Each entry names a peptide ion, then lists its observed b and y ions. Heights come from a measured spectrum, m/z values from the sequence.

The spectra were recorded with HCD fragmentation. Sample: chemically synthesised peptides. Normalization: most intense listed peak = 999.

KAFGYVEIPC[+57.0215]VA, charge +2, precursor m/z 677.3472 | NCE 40
(189.123, 400) "y2"
(200.139, 51) "b2"
(333.684, 16) "b6 2+"
(347.208, 143) "b3"
(349.154, 227) "y3"
(398.205, 30) "b7 2+"
(404.229, 76) "b4"
(446.207, 538) "y4"
(559.291, 30) "y5"
(567.293, 400) "b5"
(666.361, 456) "b6"
(795.404, 999) "b7"
(908.488, 898) "b8"
(1005.540, 15) "b9"
(1165.571, 66) "b10"

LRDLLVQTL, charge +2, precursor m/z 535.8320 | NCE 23
(132.102, 170) "y1"
(233.150, 999) "y2"
(270.192, 20) "b2"
(306.197, 12) "b5 2+"
(355.732, 107) "b6 2+"
(361.208, 259) "y3"
(385.219, 11) "b3"
(419.761, 249) "b7 2+"
(460.277, 52) "y4"
(470.285, 480) "b8 2+"
(498.303, 60) "b4"
(573.361, 10) "y5"
(611.388, 371) "b5"
(710.456, 731) "b6"
(801.472, 2) "y7"
(838.515, 828) "b7"
(939.562, 112) "b8"
(957.573, 7) "y8"

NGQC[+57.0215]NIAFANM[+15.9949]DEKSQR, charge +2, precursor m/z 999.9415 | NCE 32
(172.072, 144) "b2"
(175.119, 231) "y1"
(300.130, 728) "b3"
(303.178, 105) "y2"
(390.210, 403) "y3"
(460.161, 204) "b4"
(518.305, 311) "y4"
(574.204, 110) "b5"
(647.347, 588) "y5"
(687.288, 283) "b6"
(762.374, 288) "y6"
(909.409, 105) "y7"
(1023.452, 286) "y8"
(1094.490, 500) "y9"
(1241.558, 580) "y10"
(1312.595, 999) "y11"
(1425.679, 189) "y12"
(1539.722, 127) "y13"

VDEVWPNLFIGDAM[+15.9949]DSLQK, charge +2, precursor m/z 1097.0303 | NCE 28
(147.113, 233) "y1"
(215.103, 191) "b2"
(344.145, 926) "b3"
(443.214, 792) "b4"
(475.287, 155) "y4"
(590.314, 71) "y5"
(629.293, 625) "b5"
(734.361, 57) "y13 2+"
(782.887, 832) "y14 2+"
(808.387, 190) "y7"
(875.927, 811) "y15 2+"
(953.473, 156) "b8"
(980.435, 711) "y9"
(1093.519, 424) "y10"
(1240.588, 415) "y11"
(1353.672, 78) "y12"
(1564.768, 999) "y14"

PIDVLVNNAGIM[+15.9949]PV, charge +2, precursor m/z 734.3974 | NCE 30
(211.144, 25) "b2"
(215.139, 999) "y2"
(326.171, 144) "b3"
(362.174, 203) "y3"
(425.239, 132) "b4"
(532.280, 61) "y5"
(538.324, 161) "b5"
(603.317, 67) "y6"
(637.392, 114) "b6"
(751.435, 28) "b7"
(831.403, 16) "y8"
(865.478, 44) "b8"
(930.471, 19) "y9"
(936.515, 45) "b9"
(993.536, 95) "b10"
(1106.620, 40) "b11"
(1253.656, 37) "b12"

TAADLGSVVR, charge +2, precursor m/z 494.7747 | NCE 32
(173.092, 659) "b2"
(175.119, 92) "y1"
(244.129, 105) "b3"
(274.187, 28) "y2"
(315.700, 21) "y6 2+"
(359.156, 152) "b4"
(373.256, 38) "y3"
(408.732, 5) "y8 2+"
(444.251, 32) "y9 2+"
(460.288, 110) "y4"
(472.240, 22) "b5"
(517.309, 749) "y5"
(630.393, 565) "y6"
(745.420, 523) "y7"
(816.457, 999) "y8"
(887.495, 104) "y9"

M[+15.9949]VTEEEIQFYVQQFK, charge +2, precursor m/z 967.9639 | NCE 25
(147.113, 143) "y1"
(247.111, 591) "b2"
(294.181, 264) "y2"
(348.159, 319) "b3"
(422.240, 290) "y3"
(477.201, 77) "b4"
(550.298, 497) "y4"
(606.244, 263) "b5"
(649.367, 370) "y5"
(735.287, 441) "b6"
(812.430, 616) "y6"
(848.371, 295) "b7"
(959.499, 971) "y7"
(976.429, 234) "b8"
(1087.557, 999) "y8"
(1123.498, 252) "b9"
(1200.641, 566) "y9"
(1286.561, 73) "b10"
(1329.684, 588) "y10"
(1385.629, 66) "b11"
(1458.726, 481) "y11"
(1513.688, 45) "b12"
(1587.769, 330) "y12"
(1688.817, 636) "y13"